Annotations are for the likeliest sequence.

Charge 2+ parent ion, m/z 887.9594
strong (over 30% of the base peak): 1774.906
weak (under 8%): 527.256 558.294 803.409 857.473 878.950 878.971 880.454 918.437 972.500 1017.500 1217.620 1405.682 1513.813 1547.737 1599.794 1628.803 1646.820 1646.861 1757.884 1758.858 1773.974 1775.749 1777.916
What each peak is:
| m/z | ion |
|---|---|
| 527.256 | y4 |
| 803.409 | y6 +YI |
| 918.437 | y7 +D |
| 1017.500 | y8 +V |
| 1217.620 | y10 +SL |
| 1547.737 | y13 +SQD |
| 1646.820 | y14 +V |
| 558.294 | b5 |
| 857.473 | b8 +SLV |
| 972.500 | b9 +D |
| 1628.803 | b14 |
| 878.950 | precursor-18^2 |
| 1774.906 | precursor |
Hits: {"KVSQDSLVDYINEHK": "99%"}
Monoisotopic mass: 1773.8897 Da | Matched intensity: 82% | Backbone bonds with an ion: 8 of 14 | From protein: 3-phosphoglycerate dehydrogenase (D1632_09050, A0A3M7LE32) | Species: Chryseobacterium nematophagum

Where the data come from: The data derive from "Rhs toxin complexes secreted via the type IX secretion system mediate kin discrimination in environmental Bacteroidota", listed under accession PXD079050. organism=Chryseobacterium nematophagum. Sample details: material: culture supernatant (secreted proteins); genotype: wild type; time: overnight culture; extract: TCA precipitation. Digestion was done with trypsin. These spectra were measured on timsTOF HT.